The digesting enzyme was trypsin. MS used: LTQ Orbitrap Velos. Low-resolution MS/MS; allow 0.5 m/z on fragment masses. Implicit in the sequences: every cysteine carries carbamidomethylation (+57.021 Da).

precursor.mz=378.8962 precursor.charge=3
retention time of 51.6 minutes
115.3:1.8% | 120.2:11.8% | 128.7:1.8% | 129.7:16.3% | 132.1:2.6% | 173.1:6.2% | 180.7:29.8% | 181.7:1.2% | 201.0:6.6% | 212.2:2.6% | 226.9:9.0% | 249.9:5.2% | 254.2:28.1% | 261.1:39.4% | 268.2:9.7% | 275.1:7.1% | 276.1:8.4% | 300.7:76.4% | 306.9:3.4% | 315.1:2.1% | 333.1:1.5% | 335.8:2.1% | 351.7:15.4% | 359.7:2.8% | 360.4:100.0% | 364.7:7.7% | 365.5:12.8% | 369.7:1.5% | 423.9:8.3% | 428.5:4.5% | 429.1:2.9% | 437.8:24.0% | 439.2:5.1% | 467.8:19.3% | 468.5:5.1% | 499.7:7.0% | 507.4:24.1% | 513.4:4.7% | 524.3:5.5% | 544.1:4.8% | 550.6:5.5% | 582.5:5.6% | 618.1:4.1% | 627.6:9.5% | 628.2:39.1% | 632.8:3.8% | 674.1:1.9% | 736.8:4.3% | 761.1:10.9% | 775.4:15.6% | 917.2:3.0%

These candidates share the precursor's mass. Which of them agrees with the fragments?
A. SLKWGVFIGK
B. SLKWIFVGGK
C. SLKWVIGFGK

B
Ion types: b and y; matched: 4 for A, 12 for B and 6 for C.

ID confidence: firm
Ions assigned: [(173.1, "a2"), (180.7, "y4^2"), (201.0, "b2"), (254.2, "y5^2"), (261.1, "y3"), (315.1, "b5^2"), (360.4, "y4"), (437.8, "b7^2"), (467.8, "y8^2"), (524.3, "y9^2"), (628.2, "b5"), (775.4, "b6")]